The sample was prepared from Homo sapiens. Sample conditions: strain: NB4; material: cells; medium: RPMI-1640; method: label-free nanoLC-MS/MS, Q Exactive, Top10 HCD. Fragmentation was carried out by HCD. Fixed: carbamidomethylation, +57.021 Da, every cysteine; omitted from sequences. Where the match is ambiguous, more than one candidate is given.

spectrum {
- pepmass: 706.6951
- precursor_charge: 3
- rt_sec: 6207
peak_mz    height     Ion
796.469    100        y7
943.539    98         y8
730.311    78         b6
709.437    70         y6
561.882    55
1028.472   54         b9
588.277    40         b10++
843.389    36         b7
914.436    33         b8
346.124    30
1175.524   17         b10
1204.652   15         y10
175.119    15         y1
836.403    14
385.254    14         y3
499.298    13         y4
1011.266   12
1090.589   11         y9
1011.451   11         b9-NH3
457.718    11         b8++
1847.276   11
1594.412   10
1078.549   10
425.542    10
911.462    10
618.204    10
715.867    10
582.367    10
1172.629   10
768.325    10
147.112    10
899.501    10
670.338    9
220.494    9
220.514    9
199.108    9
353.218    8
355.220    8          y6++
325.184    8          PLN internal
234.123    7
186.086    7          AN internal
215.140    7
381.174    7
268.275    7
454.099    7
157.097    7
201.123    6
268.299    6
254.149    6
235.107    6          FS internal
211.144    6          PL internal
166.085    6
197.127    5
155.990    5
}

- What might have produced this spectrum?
  (carb)-RATENDIANFFSPLNPIR
ID confidence: 99%

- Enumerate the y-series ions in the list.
  y1, y3, y4, y6, y7, y8, y9 and y10.

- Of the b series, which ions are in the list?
  b6, b7, b8, b9 and b10.

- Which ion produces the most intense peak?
  The ion y7 accounts for m/z 796.469: the last 7 residues (SPLNPIR), charge 1+.